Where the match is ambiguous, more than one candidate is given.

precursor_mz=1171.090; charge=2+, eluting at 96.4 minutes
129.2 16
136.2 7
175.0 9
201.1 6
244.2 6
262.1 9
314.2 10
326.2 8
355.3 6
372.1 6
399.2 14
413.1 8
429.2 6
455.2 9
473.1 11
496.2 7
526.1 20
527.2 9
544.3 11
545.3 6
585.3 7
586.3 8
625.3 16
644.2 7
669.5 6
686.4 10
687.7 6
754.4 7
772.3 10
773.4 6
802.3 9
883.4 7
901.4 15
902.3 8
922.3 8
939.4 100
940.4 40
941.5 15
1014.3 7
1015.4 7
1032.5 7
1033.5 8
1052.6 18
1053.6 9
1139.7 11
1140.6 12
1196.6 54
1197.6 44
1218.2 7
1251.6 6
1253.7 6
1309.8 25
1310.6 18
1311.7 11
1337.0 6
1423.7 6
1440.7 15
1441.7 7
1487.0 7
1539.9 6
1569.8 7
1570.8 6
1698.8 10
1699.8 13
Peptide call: ETIEAVEEMLGSLPGVTSVHSR
Chance of being right: 0.99
Close rivals: none in contention
Modified residues: none
Formula: C99H165N27O36S
Explained intensity: 74%
Neutral mass: 2340.165 Da
Matched peaks: y1 175.0; y2-H2O 244.2; y2 262.1; b3-H2O 326.2; y3 399.2; b4-H2O 455.2; b4 473.1; b5-H2O 526.1; b5-H2O 13C 527.2; b5 544.3; y5 585.3; b6-H2O 625.3; y6 686.4; b7-H2O 754.4; b7 772.3; b7 13C 773.4; b8-H2O 883.4; b8 901.4; b8 13C 902.3; y9 939.4; y9 13C 940.4; b9-H2O 1014.3; b9 1032.5; y10 1052.6; y10 13C 1053.6; y11 1139.7; y12 1196.6; y12 13C 1197.6; y13 1309.8; y13 13C 1310.6; y14-NH3 1423.7; y14 1440.7; y14 13C 1441.7; y15 1569.8; y15 13C 1570.8; y16 1698.8; y16 13C 1699.8

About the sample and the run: The analysed material came from Xenopus laevis. Conditions of this sample: material: egg extract; extract: biotinylated H3.3 N-terminal tail peptide pull-down, streptavidin beads. Protease used: trypsin. The measurements used Orbitrap Fusion as the mass spectrometer and HCD for fragmentation. Fragment tolerance: 0.5 m/z.